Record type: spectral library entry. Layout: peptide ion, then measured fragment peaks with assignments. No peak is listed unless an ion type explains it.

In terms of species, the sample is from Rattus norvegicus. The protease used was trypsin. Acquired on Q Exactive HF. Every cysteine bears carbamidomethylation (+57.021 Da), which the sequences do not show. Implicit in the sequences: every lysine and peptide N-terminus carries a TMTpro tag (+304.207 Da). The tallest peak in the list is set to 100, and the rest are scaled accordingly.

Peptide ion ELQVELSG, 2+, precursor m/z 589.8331
145.061 2 y2-H2O
163.071 12 y2
173.128 3 int LS-CO
183.113 3 int LS-H2O
201.123 7 int LS
215.139 4 int EL-CO
225.123 1 int EL-H2O
229.118 6 int VE
242.150 2 int LQ
243.134 1 int EL
258.145 1 y3-H2O
276.155 2 y3
305.214 2 intact tag
406.262 1 a1
434.257 23 b1
519.346 2 a2
529.331 2 b2-H2O
547.341 34 b2
647.405 7 a3
675.400 100 b3
746.473 5 a4
757.442 2 b4-NH3
774.468 30 b4
875.514 5 a5
886.484 2 b5-NH3
903.510 38 b5
Reliability: 0.99

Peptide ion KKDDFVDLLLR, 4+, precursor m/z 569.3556
120.081 4 F immonium
158.092 3 y1-NH3
175.119 24 y1
271.176 3 y2-NH3
305.214 3 intact tag
514.371 41 y4
629.397 5 y5
728.466 3 y6
875.534 28 y7
1105.589 7 y9
1284.844 6 b3
1399.872 15 b4
1537.892 5 y10
1546.940 5 b5
1646.009 4 b6
1761.035 49 b7
1874.120 17 b8
1970.192 3 b9-NH3
1987.205 6 b9
2274.400 100 precursor
Reliability: 0.99

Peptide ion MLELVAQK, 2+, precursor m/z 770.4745
305.214 60 intact tag
408.260 13 a1
436.255 45 b1
451.320 100 y1
549.338 29 b2
562.351 10 y2-NH3
579.379 33 y2
650.418 71 y3
678.381 20 b3
749.483 11 y4
791.466 18 b4
890.534 10 b5
Reliability: 0.99